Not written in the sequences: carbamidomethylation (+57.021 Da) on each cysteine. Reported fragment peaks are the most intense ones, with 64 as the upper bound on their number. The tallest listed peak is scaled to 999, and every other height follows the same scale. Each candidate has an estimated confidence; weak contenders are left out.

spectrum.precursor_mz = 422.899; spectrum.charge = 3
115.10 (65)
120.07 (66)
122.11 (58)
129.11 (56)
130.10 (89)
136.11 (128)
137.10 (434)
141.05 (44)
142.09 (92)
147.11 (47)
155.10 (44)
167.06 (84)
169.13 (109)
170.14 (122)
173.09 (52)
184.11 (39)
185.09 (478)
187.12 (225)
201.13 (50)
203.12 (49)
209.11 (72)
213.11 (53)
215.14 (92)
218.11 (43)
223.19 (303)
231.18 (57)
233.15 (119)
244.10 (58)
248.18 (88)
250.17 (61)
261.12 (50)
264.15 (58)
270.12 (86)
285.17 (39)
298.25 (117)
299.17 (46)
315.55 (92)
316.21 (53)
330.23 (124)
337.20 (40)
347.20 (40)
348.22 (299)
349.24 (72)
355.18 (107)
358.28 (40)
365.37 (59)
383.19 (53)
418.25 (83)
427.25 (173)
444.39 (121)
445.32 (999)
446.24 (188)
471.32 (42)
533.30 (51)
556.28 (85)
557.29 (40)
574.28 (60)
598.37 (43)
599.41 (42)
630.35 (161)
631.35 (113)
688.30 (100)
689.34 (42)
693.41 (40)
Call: LK[+8.0142]VTEGGEPYR[+10.0083]
Confidence: very high
Calculated monoisotopic mass: 1265.6735 Da
Bond coverage: 7 of 10
Taxon: Homo sapiens
Neutral mass: 1265.675 Da
Order taken from the database: L1-K2, V3-E5
Peaks accounted for:
m/z 445.32: y3
m/z 185.09: y1
m/z 223.19: y3(2+)
m/z 348.22: y2
m/z 446.24: y3+i
m/z 427.25: y3-18
m/z 136.11: immonium Y
m/z 330.23: y2-18
m/z 233.15: b2-17
m/z 688.30: y6
m/z 556.28: y4-18
m/z 167.06: y1-18
m/z 250.17: b2
m/z 574.28: y4
m/z 316.21: y5(2+)
m/z 689.34: y6+i
m/z 693.41: b7

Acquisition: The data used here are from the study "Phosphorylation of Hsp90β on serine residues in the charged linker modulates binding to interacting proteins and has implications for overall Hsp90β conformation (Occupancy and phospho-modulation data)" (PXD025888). Sample source (organism): Homo sapiens. Instrument | Orbitrap Fusion. Fragments were measured at unit resolution, so match them within 0.5 m/z.